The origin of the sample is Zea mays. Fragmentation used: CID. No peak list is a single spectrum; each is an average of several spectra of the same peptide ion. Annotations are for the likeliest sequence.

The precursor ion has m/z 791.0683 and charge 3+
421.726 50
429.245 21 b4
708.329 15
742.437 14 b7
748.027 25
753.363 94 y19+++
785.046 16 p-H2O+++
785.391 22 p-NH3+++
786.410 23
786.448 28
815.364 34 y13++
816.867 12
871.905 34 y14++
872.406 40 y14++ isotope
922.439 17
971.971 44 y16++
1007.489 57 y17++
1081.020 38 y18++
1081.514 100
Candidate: IPFATVITDLSTC[Carbamidomethyl]HPTWFHK
Confidence: strong
Calculated mass: 2370.1831 Da; Matched intensity: 60%; Bond coverage: 6 of 19; Order not shown by the fragments: T5-V6, T8-K20